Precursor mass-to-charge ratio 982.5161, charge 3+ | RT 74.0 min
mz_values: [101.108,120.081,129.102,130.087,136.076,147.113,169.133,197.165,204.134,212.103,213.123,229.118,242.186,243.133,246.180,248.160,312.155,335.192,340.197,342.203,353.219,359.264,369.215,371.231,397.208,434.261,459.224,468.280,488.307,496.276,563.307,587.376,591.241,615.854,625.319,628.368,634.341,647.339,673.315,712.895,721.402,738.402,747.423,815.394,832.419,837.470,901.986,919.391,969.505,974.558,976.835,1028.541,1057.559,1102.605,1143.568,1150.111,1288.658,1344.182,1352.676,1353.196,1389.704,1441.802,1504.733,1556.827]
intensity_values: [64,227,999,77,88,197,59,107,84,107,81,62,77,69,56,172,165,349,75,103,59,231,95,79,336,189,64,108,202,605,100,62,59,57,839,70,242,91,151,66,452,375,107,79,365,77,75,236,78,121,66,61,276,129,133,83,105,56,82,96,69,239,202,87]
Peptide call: KIEFEGQPVDFVDPNKQNLIAEVSTK, 0.99
Calculated monoisotopic mass: 2944.5182 Da | Error: +2.8 ppm | Intensity explained: 59% | Protein: Carbamoyl-phosphate synthase [ammonia], mitochondrial (CPS1, P31327) | Location: 182-207
Matched peaks: 147.113: y1+, 248.160: y2+, 335.192: y3+, 434.261: y4+, 563.307: y5+, 634.341: y6+, 747.423: y7+, 974.558: y9+, 1102.605: y10+, 615.854: y11++, 1441.802: y13+, 721.402: y13++, 1556.827: y14+, 901.986: y16++, 1057.559: y19++, 1352.676: y24++, 242.186: b2+, 371.231: b3+, 647.339: b5+, 832.419: b7+, 1028.541: b9+, 1143.568: b10+, 1389.704: b12+, 1504.733: b13+, 129.102: y1-H2O+, 130.087: y1-NH3+, 712.895: y13-NH3++, 353.219: b3-H2O+, 815.394: b7-NH3+, 101.108: a1+, 976.835: precursor-NH3+++, 212.103: int PN, 229.118: int EV, 243.133: int IE, 312.155: int PVD, 340.197: int PNK, 459.224: int PVDF, 673.315: int PVDFVD, 120.081: imm F

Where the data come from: The sample originates from Homo sapiens. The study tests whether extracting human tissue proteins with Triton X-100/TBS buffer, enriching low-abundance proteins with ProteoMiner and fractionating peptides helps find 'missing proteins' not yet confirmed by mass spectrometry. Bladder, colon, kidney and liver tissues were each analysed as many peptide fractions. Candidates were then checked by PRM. Sample details: material: liver tissue; method: LC-MS/MS, Q Exactive HF. Ions fragmented via HCD.